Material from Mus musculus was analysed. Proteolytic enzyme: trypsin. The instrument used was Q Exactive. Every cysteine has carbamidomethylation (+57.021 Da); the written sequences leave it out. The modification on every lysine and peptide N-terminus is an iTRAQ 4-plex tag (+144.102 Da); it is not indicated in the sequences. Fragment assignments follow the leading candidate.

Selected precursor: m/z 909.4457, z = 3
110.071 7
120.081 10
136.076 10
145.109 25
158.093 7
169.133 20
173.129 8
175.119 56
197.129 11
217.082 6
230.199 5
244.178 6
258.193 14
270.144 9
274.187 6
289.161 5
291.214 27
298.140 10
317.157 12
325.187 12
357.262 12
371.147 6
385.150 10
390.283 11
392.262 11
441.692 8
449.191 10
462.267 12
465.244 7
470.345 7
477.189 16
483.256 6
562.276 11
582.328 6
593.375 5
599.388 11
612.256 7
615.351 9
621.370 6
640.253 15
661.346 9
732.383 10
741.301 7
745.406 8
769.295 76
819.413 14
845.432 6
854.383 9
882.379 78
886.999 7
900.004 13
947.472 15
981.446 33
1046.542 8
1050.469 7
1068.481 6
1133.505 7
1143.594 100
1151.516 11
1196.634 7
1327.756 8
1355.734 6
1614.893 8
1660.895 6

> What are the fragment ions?
- y1 +R, 175.119
- y2 +N, 289.161
- y3 +C, 449.191
- y4 +L, 562.276
- y5 +V, 661.346
- y6 +A, 732.383
- y7 +S, 819.413
- y8 +Q, 947.472
- y9 +V, 1046.542
- y10 +P, 1143.594
- b2 +GN(deam), 317.157
- b3 +C, 477.189
- b4 +Y, 640.253
- b5 +E, 769.295
- b6 +L, 882.379
- b7 +V, 981.446
- b8 +S, 1068.481
- y1-NH3, 158.093
- b8-H2O, 1050.469
- b9-H2O, 1151.516
- a4, 612.256
- a5, 741.301
- a6, 854.383
- int(VP-CO), 169.133
- int(VP), 197.129
- int(DT), 217.082
- int(PVQ), 325.187
- int(PVQSA), 483.256
- int(PVQSAV), 582.328
- immonium Y, 136.076
- intact tag, 145.109

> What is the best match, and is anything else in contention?
1. GN(deam)CYELVSTVDTVPVQSAVLCNR, firm

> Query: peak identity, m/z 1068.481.
m/z 1068.481 is identified as b8, representing the first 8 residues (GNCYELVS), charge 1+.

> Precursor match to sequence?
Against the calculated m/z of 909.4464, the error is -0.7 ppm.

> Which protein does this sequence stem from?
Actin-like 11 (Actl11, Q9D5V1), residues 828 to 850.

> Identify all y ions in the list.
y1, y2, y3, y4, y5, y6, y7, y8, y9 and y10.